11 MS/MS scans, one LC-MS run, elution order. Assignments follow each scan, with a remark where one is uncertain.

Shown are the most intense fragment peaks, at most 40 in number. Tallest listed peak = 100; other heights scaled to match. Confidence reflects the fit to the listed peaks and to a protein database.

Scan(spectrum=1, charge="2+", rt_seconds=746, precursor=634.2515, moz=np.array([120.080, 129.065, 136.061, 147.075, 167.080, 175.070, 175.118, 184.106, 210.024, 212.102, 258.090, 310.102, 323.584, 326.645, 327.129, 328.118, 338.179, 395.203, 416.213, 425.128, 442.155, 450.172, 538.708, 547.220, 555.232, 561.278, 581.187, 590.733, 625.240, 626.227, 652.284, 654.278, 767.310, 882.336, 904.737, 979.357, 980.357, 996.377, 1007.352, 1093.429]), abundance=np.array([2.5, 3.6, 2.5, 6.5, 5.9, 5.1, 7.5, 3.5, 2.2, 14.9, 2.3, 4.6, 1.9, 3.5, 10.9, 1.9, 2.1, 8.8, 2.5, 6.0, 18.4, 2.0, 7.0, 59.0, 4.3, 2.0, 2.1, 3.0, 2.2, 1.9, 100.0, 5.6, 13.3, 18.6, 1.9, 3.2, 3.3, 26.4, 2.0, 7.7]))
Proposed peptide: SSPNDDPC[Carbamidomethyl]GYR - 99%
Formula: C50H74N16O21S | Calculated monoisotopic mass: 1266.4935 Da | Share of listed intensity explained: 87% | Taxon: Methanococcus maripaludis | Neutral mass: 1266.488 Da | Cleavage: one end was not made by the enzyme | Stretches of unproven order: none
Peak assignments: a2 (147.075), b2 (175.070), y1 (175.118), int(PN-CO) (184.106), int(PN) (212.102), int(PC[Carbamidomethyl]) (258.090), y5++ (326.645), int(PND) (327.129), y2 (338.179), y3 (395.203), int(PNDD) (442.155), y9-NH3++ (538.708), y9++ (547.220), y4 (555.232), y10++ (590.733), precursor-H2O++ (625.240), y5 (652.284), y6 (767.310), y7 (882.336), y8-NH3 (979.357), y8-NH3 13C (980.357), y8 (996.377), y9 (1093.429)

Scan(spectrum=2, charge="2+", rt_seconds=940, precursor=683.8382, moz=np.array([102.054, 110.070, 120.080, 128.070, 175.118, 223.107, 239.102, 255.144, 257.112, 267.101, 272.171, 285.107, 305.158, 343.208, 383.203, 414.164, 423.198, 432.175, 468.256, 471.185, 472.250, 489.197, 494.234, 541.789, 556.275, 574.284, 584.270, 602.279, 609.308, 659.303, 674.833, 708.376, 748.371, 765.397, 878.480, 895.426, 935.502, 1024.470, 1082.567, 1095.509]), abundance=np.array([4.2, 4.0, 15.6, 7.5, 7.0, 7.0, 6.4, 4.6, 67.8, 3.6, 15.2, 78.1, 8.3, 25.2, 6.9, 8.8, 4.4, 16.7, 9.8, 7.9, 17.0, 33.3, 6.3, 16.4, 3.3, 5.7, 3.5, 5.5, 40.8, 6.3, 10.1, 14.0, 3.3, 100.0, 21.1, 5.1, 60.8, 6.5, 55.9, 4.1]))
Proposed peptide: [Delta:H(2)C(2)]-EEFGIGVHEAPR - 85%; else anything else - 15%
Calculated monoisotopic mass: 1365.6677 Da | Share of listed intensity explained: 95% | Neutral mass: 1365.662 Da | Stretches of unproven order: E1-E2
Peak assignments: immonium E (102.054), immonium H (110.070), immonium F (120.080), a1 (128.070), y1 (175.118), y2-NH3 (255.144), a2 (257.112), y2 (272.171), b2 (285.107), y3 (343.208), y7++ (383.203), b3-H2O (414.164), int(GVHE) (423.198), b3 (432.175), y9++ (468.256), b4-H2O (471.185), y4 (472.250), b4 (489.197), y10++ (541.789), a5 (574.284), b5-H2O (584.270), b5 (602.279), y5 (609.308), b6 (659.303), precursor-H2O++ (674.833), y6 (708.376), y7-NH3 (748.371), y7 (765.397), y8 (878.480), b8 (895.426), y9 (935.502), b9 (1024.470), y10 (1082.567), b10 (1095.509)

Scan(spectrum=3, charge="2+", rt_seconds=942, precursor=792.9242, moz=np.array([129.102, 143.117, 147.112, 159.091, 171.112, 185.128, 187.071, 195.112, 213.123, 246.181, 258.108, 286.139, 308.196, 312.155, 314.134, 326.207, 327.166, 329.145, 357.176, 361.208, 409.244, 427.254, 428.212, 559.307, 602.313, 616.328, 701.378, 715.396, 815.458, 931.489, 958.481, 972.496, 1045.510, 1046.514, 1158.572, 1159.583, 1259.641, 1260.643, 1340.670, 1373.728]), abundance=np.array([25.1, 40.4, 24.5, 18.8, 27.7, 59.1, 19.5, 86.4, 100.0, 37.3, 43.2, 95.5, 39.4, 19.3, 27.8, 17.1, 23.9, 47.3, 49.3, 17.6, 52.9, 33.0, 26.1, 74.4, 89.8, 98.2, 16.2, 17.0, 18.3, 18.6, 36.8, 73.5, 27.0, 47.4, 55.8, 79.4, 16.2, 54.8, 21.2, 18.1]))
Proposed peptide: [Delta:H(2)C(2)]-VSITLDDAGKPTDVK - 90%
Calculated monoisotopic mass: 1583.8407 Da | Share of listed intensity explained: 39% | Neutral mass: 1583.834 Da | Stretches of unproven order: V1-S2, A8-K10, P11-T12
Peak assignments: y1-H2O (129.102), y1 (147.112), a2 (185.128), b2-H2O (195.112), b2 (213.123), y2 (246.181), b3-H2O (308.196), int(PTD) (314.134), b3 (326.207), y3 (361.208), b4-H2O (409.244), b4 (427.254), y5 (559.307), y8 (815.458), y10 (1045.510), y12 (1259.641)

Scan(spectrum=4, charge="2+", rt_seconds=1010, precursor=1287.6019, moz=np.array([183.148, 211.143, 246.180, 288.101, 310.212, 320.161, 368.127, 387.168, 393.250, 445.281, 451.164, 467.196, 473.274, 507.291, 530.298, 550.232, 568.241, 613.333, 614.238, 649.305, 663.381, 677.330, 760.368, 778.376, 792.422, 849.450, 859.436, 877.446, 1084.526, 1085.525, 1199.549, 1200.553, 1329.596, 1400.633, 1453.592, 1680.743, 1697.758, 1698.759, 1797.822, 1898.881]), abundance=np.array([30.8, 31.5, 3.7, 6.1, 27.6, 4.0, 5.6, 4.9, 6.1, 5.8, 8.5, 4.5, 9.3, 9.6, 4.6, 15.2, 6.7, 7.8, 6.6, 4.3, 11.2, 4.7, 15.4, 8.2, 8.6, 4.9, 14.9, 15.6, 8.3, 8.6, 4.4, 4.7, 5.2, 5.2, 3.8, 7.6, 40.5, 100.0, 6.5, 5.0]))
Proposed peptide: PIVYGM[Oxidation]TVPSNAEDYEEGVNFVK - 99%
Formula: C115H172N26O39S | Calculated monoisotopic mass: 2573.1996 Da | Share of listed intensity explained: 65% | Taxon: Methanococcus maripaludis | Neutral mass: 2573.189 Da | Stretches of unproven order: P1-I2, P9-E13, Y15-E16, G18-V19, V22-K23
Peak assignments: a2 (183.148), b2 (211.143), y2 (246.180), b3 (310.212), int(VYG) (320.161), int(YGM[Oxidation]) (368.127), y3 (393.250), a4 (445.281), int(VYGM[Oxidation]) (467.196), b4 (473.274), y4 (507.291), b5 (530.298), b6-CH4SO (613.333), int(PSNAED) (614.238), y6 (663.381), b6 (677.330), b7-H2O (760.368), b7 (778.376), y7 (792.422), a8 (849.450), b8-H2O (859.436), b8 (877.446), y9 (1084.526), y9 13C (1085.525), y10 (1199.549), y10 13C (1200.553), y15-NH3 (1680.743), y15 (1697.758)

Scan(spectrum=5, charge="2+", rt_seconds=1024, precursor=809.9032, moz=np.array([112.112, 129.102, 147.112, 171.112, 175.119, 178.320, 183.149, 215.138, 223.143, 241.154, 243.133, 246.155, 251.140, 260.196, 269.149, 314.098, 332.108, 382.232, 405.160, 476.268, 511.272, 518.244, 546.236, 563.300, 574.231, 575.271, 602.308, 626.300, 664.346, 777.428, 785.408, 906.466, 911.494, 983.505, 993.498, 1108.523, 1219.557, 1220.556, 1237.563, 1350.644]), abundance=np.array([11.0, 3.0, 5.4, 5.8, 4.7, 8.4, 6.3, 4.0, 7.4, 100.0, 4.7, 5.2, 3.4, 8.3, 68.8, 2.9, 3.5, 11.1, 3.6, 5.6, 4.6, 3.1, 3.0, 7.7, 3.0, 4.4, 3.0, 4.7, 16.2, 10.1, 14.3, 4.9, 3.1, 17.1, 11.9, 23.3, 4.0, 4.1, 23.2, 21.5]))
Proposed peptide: [Delta:H(2)C(2)]-ELLEDSEITSTDIK - 85%; else anything else - 15%
Calculated monoisotopic mass: 1617.7985 Da | Share of listed intensity explained: 78% | Neutral mass: 1617.792 Da | Stretches of unproven order: E1-L2, T11-D12
Peak assignments: y1-H2O (129.102), y1 (147.112), int(IT) (215.138), a2 (241.154), int(LE) (243.133), b2-H2O (251.140), y2 (260.196), b2 (269.149), int(EDS-H2O) (314.098), int(EDS) (332.108), b3 (382.232), int(TSTD) (405.160), y4 (476.268), b4 (511.272), y5 (563.300), b5 (626.300), y6 (664.346), y7 (777.428), y8 (906.466), y9 (993.498), y10 (1108.523), y11-H2O (1219.557), y11-NH3 (1220.556), y11 (1237.563), y12 (1350.644)

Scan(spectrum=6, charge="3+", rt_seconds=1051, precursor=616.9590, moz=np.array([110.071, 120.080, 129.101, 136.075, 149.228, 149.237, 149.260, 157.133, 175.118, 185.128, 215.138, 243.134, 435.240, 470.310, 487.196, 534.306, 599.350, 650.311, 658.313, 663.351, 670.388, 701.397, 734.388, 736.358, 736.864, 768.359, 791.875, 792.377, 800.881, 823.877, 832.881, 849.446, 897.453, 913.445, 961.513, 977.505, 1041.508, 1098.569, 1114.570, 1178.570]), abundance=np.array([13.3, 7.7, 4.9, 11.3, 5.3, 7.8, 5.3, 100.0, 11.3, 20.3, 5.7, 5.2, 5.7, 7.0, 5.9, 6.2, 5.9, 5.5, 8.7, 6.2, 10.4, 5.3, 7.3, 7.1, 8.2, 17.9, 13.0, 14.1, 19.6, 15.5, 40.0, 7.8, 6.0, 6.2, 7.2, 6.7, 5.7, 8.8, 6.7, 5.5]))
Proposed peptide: AIEGYHH[Oxidation]QYAEVIM[Oxidation]R - 45%; else anything else - 55%
Neutral mass: 1847.855 Da
Peak assignments: immonium H (110.071), immonium Y (136.075), a2 (157.133), y1 (175.118), b2 (185.128), int(IE-CO) (215.138), int(IE) (243.134), y3 (435.240), y4-CH4SO (470.310), int(EGYH) (487.196), y4 (534.306), y5-CH4SO (599.350), y10++ (658.313), y5 (663.351), y6-CH4SO (670.388), y6 (734.388), y12-CH4SO++ (736.358), y12-CH4SO++ 13C (736.864), y12++ (768.359), y13-CH4SO++ (800.881), y13-H2O++ (823.877), y13++ (832.881), y7 (897.453), y8-CH4SO (961.513), y9-CH4SO (1114.570), y9 (1178.570)

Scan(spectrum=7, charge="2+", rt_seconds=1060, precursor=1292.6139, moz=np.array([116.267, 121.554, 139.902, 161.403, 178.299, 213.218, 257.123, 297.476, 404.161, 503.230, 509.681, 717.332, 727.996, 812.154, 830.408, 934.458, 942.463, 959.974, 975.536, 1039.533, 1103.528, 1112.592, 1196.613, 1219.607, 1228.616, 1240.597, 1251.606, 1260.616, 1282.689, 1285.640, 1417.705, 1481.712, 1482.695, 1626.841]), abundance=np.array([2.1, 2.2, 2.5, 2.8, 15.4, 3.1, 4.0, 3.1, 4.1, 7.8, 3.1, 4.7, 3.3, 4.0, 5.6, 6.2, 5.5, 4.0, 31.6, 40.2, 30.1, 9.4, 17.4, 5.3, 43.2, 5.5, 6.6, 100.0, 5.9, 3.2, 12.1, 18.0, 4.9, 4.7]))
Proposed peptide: AGQM[Oxidation]VVDITGGEGIHPPNLM[Dioxidation]VGGMR - 25%; else AGQM[Oxidation]VVDITGGEGIHPPNLMVGGM[Dioxidation]R - 10%; else anything else - 65%
Positional isomers that this scan does not fully resolve.
Neutral mass: 2583.213 Da
Peak assignments, assuming the first: b3 (257.123), b4 (404.161), b5 (503.230), b7 (717.332), b8 (830.408), y18++ (934.458), y10 (1103.528), y11 (1240.597), precursor-CH4SO++ (1260.616), b15-CH4SO (1417.705), b15 (1481.712)

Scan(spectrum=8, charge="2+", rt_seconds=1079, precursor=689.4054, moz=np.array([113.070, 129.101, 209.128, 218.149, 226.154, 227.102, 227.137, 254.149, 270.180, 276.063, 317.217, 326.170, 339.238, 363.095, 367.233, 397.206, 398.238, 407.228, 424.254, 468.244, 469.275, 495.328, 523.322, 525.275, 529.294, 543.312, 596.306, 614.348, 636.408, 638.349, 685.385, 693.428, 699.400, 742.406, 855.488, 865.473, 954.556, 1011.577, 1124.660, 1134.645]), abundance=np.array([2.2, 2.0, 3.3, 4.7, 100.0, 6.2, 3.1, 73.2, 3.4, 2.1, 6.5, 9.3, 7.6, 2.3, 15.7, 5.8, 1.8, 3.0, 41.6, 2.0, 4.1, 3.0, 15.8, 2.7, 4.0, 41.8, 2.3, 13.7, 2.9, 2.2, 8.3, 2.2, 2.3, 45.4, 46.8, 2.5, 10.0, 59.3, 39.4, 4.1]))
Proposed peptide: [Delta:H(2)C(2)]-NIIGVIGAAPEVAK - 85%; else anything else - 15%
Calculated monoisotopic mass: 1376.8028 Da | Share of listed intensity explained: 94% | Neutral mass: 1376.796 Da | Stretches of unproven order: N1-I2, P10-E11, A13-K14
Peak assignments: a1 (113.070), y1-H2O (129.101), y2 (218.149), a2 (226.154), int(PE) (227.102), b2 (254.149), int(IGV) (270.180), y3 (317.217), int(PEV) (326.170), a3 (339.238), b3 (367.233), int(APEV) (397.206), b4-NH3 (407.228), b4 (424.254), a5 (495.328), b5 (523.322), y5 (543.312), y6 (614.348), b6 (636.408), y7 (685.385), b7 (693.428), y8 (742.406), y9 (855.488), y10 (954.556), y11 (1011.577), y12 (1124.660)

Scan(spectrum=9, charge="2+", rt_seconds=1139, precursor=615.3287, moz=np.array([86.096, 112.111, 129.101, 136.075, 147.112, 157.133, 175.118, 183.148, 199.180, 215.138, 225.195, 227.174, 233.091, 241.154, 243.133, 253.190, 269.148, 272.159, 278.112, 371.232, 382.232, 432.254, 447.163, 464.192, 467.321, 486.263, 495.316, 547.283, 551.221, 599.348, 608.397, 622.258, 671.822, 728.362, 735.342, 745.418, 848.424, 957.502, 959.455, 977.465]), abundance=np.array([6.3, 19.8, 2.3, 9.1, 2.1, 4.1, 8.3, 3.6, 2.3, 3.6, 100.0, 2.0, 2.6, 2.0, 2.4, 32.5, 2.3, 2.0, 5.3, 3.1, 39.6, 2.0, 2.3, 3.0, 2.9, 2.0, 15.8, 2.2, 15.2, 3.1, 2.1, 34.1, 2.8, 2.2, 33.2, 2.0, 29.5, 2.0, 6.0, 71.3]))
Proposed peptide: [Delta:H(2)C(2)]-LIELLASC[Carbamidomethyl]ER - 85%; else anything else - 15%
Calculated monoisotopic mass: 1228.6486 Da | Share of listed intensity explained: 89% | Neutral mass: 1228.643 Da | Stretches of unproven order: L1-I2, C8-E9
Peak assignments: immonium L/I (86.096), a1 (112.111), y1 (175.118), int(LL-CO) (199.180), int(IE-CO) (215.138), a2 (225.195), int(LL) (227.174), int(IE) (243.133), b2 (253.190), int(LAS) (272.159), b3 (382.232), y3-NH3 (447.163), y3 (464.192), a4 (467.321), b4 (495.316), y4 (551.221), b5 (608.397), y5 (622.258), y6 (735.342), y7 (848.424), y8-H2O (959.455), y8 (977.465)

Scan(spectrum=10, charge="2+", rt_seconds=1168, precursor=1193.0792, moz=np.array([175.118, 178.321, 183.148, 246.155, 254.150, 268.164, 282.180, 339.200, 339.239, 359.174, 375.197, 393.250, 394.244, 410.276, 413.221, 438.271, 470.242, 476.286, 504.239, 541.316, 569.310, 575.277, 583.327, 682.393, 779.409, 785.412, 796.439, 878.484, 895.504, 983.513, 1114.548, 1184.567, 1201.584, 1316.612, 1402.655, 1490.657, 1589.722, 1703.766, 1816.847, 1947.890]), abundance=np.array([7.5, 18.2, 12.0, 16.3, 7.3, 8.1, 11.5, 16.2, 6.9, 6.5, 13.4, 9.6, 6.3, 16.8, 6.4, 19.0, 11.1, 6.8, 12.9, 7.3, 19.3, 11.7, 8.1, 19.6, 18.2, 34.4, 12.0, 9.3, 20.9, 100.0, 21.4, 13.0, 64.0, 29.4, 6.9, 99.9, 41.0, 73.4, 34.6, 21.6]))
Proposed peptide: VGPLAMLNVC[Propionamide]DSMPTPLAEEAR - 90%
Formula: C101H169N27O33S3 | Calculated monoisotopic mass: 2384.1538 Da | Share of listed intensity explained: 91% | Neutral mass: 2384.144 Da | Stretches of unproven order: V1-P3, L4-A5, P14-T15, P16-L17
Peak assignments: y1 (175.118), y2 (246.155), b3 (254.150), int(GPL) (268.164), int(PLA) (282.180), int(GPLA) (339.200), int(MLN) (359.174), y3 (375.197), a5 (410.276), int(PLAM) (413.221), b5 (438.271), y4 (504.239), a6 (541.316), b6 (569.310), y5 (575.277), b7 (682.393), b8-NH3 (779.409), y7 (785.412), b8 (796.439), b9-NH3 (878.484), b9 (895.504), y9 (983.513), y10 (1114.548), b11 (1184.567), y11 (1201.584), y12 (1316.612), b13 (1402.655), y13 (1490.657), y14 (1589.722), y15 (1703.766), y16 (1816.847), y17 (1947.890)

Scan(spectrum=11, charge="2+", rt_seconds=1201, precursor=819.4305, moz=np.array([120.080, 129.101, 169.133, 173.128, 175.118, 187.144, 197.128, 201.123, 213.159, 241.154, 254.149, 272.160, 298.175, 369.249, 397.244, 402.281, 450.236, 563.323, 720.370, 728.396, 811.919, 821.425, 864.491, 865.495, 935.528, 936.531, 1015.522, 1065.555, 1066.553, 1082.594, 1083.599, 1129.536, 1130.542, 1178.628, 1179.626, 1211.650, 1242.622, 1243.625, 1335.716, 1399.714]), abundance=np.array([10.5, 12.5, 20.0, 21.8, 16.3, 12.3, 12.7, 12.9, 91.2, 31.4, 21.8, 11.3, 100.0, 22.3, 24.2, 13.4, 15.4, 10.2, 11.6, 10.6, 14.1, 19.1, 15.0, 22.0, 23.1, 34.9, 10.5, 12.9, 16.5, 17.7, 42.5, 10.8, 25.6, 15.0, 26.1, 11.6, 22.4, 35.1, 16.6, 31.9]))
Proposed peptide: [Delta:H(2)C(2)]-TLGVIDTWYLGM[Oxidation]VK - 40%; else anything else - 60%
Neutral mass: 1636.846 Da
Peak assignments: y1-H2O (129.101), a2 (213.159), b2 (241.154), b3 (298.175), a4 (369.249), b4 (397.244), y4 (450.236), y5 (563.323)

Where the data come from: The specimen is from Methanococcus maripaludis. The study identifies proteins that interact with the nickel metallochaperones HypA and HypB in the methanogen Methanococcus maripaludis. Strep-tagged HypA or HypB was overexpressed in M. maripaludis and affinity purified, and co-purifying proteins were identified by LC-MS/MS. Sample details: material: Strep-Tactin affinity-purified protein complexes. Proteins were cut into peptides with trypsin. MS used: Orbitrap Fusion Lumos.